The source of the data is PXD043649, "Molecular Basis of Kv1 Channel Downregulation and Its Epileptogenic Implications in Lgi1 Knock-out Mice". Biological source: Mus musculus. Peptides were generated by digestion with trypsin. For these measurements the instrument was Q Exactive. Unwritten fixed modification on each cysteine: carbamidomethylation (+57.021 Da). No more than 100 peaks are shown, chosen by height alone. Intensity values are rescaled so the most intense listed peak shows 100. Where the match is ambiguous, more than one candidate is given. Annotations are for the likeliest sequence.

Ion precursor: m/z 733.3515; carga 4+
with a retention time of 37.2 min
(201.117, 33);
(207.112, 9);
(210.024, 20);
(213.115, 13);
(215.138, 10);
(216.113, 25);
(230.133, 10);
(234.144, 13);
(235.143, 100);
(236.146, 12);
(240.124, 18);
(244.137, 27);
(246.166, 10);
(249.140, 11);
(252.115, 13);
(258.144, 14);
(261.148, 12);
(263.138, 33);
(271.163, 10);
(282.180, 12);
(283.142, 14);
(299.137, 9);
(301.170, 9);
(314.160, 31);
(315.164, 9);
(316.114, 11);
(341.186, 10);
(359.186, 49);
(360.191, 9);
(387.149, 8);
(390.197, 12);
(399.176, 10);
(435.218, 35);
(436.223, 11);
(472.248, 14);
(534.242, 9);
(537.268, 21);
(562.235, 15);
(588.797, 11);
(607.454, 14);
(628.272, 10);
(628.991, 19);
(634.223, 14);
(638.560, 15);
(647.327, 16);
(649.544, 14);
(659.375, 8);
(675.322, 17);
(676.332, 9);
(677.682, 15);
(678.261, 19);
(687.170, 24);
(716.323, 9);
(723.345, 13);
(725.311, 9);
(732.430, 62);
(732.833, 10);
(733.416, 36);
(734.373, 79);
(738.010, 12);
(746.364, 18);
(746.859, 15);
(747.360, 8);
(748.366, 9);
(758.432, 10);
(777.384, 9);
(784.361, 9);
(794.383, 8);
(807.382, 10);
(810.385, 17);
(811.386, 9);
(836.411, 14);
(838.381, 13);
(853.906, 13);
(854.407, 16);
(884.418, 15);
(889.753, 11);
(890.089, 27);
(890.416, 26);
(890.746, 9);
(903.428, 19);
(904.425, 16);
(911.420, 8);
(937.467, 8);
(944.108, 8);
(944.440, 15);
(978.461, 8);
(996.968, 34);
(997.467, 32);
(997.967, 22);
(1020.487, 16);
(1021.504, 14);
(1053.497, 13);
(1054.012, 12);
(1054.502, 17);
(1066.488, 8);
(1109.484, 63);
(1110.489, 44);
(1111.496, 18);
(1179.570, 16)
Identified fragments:
| m/z | ion |
|---|---|
| 234.144 | y_2 |
| 435.218 | y_5 |
| 390.197 | y_9++ |
| 836.411 | y_10 |
| 1020.487 | y_12 |
| 588.797 | y_13++ |
| 746.364 | y_15++ |
| 810.385 | y_16++ |
| 853.906 | y_17++ |
| 996.968 | y_20++ |
| 1053.497 | y_21++ |
| 748.366 | y_22+++ |
| 889.753 | y_25+++ |
| 944.108 | y_26+++ |
| 263.138 | b_2 |
| 937.467 | b_7 |
| 235.143 | a_2 |
| 258.144 | internal TVG |
| 315.164 | internal TVGG |
| 399.176 | internal FNH |
| 562.235 | internal YFNH |
| 236.146 | a_2 iso1 |
| 436.223 | y_5 iso1 |
| 746.859 | y_15++ iso1 |
| 747.360 | y_15++ iso2 |
| 854.407 | y_17++ iso1 |
| 890.089 | y_25+++ iso1 |
| 890.416 | y_25+++ iso2 |
| 890.746 | y_25+++ iso3 |
| 944.440 | y_26+++ iso1 |
| 997.467 | y_20++ iso1 |
| 997.967 | y_20++ iso2 |
First choice: VYYFNHITNASQWERPSGGSTVGGSSK isolated at M+1 (0.70); or VYYFN(deam)HITNASQWERPSGGSTVGGSSK (0.10); or another sequence or form (0.20)
Either deamidation, or the instrument picked a heavier isotope.
From protein: Peptidyl-prolyl cis-trans isomerase NIMA-interacting 1 (Pin1, Q9QUR7)
Protein positions: 22-48
Species: Mus musculus
Measured neutral mass: 2929.377 Da (M+1 peak)